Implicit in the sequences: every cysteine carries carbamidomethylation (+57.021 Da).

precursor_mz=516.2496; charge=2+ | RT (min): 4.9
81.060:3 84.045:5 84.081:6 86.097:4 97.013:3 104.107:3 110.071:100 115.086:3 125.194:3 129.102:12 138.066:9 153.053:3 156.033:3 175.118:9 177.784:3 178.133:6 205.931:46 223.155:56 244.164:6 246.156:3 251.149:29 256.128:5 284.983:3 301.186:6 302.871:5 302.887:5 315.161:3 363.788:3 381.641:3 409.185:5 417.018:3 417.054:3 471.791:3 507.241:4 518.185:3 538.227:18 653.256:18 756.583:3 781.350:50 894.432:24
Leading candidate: HLKDEM[Dioxidation]AR
Estimated probability: 0.90
PTMs: dioxidation on M6
Intensity explained: 69%
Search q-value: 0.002
From protein: Desmin (Des, P31001)
Location: 375-382
Protein's organism: Mus musculus
Residues the ladder does not order: none
Peak annotations:
81.060 3 unassigned
84.045 5 immonium E-18
84.081 6 immonium K-17
86.097 4 immonium L/I
97.013 3 unassigned
104.107 3 unassigned
110.071 100 immonium H
115.086 3 unassigned
125.194 3 unassigned
129.102 12 unassigned
138.066 9 unassigned
153.053 3 unassigned
156.033 3 unassigned
175.118 9 y1
177.784 3 unassigned
178.133 6 unassigned
205.931 46 unassigned
223.155 56 a2
244.164 6 unassigned
246.156 3 y2
251.149 29 b2
256.128 5 unassigned
284.983 3 unassigned
301.186 6 unassigned
302.871 5 unassigned
302.887 5 unassigned
315.161 3 unassigned
363.788 3 unassigned
381.641 3 unassigned
409.185 5 y3
417.018 3 unassigned
417.054 3 unassigned
471.791 3 unassigned
507.241 4 p-18(2+)
518.185 3 unassigned
538.227 18 y4
653.256 18 y5
756.583 3 unassigned
781.350 50 y6
894.432 24 y7

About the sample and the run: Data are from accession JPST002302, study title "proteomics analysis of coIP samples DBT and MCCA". The sample is from Mus musculus. Recorded for this sample: genotype: wild type; treatment: anti-MCCA antibody pull-down. Cleavage enzyme: trypsin. These are HCD spectra acquired on Q Exactive.